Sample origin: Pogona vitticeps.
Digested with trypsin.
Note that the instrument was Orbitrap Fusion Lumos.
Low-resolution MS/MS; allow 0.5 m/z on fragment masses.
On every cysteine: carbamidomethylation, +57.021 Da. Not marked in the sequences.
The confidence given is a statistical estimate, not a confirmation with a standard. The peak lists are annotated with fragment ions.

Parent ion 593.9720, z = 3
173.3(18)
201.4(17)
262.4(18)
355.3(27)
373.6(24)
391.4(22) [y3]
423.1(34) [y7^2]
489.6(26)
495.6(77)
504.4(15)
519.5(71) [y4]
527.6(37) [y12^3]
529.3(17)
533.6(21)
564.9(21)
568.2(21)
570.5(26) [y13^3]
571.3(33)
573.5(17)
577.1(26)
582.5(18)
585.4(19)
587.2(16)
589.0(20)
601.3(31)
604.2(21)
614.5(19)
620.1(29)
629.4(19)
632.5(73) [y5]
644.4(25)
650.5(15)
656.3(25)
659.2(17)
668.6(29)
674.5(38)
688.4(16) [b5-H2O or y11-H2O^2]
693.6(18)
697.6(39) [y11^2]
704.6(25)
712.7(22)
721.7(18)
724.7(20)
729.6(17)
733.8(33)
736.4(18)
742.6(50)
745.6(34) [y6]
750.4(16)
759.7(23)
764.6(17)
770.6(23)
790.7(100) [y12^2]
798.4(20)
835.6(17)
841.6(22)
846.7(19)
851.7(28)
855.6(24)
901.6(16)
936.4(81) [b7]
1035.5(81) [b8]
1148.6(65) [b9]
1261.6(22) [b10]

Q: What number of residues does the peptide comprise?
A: 14 amino acid residues.

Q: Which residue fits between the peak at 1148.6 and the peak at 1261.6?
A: The residue mass of leucine or isoleucine (L/I) is 113.1, which matches the gap of 113.0.

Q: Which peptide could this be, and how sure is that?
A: AEWYRDDVLIKESR
Confidence in the match: 99%
Not ruled out: n/a

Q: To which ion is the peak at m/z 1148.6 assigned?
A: At m/z 1148.6: b9, corresponding to the first 9 residues (AEWYRDDVL), charge 1+.

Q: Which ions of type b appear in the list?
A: b7, b8, b9 and b10.

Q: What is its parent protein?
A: Myomesin-2 (MYOM2, A0A6J0SPQ0), residues 306 to 319.

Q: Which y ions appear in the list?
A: y3, y4, y5, y6, y7, y11, y12 and y13.